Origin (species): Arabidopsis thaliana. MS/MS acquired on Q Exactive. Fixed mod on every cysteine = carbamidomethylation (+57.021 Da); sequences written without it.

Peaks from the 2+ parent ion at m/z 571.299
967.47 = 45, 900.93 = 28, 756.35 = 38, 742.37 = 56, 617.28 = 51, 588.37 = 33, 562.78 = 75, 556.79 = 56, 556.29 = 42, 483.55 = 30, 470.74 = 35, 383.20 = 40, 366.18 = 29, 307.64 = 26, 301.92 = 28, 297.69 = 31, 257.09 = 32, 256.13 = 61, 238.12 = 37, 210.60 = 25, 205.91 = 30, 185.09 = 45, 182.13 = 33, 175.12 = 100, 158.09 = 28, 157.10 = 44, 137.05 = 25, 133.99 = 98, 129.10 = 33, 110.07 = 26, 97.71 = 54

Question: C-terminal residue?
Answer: Arginine, symbol R.

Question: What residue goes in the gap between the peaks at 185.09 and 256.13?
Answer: The spacing comes out at 71.04. That corresponds to alanine (A), residue mass 71.04.

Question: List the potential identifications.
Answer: SPALRGCPQR
Match probability: 99%

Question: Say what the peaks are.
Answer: 157.10 (a2); 158.09 (y1-NH3); 175.12 (y1); 185.09 (b2); 238.12 (b3-H2O); 256.13 (b3); 383.20 (y3-NH3); 470.74 (y8-NH3 2+); 562.78 (prec-NH3 2+); 617.28 (y5); 742.37 (b7); 756.35 (y6-NH3); 967.47 (b9)

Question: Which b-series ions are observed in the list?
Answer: b2, b3, b7 and b9.

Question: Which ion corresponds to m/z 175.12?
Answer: The signal at m/z 175.12 corresponds to y1, namely the last residue (R), charge 1+.

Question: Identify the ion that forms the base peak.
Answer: The signal at m/z 175.12 corresponds to y1, namely the last residue (R), charge 1+.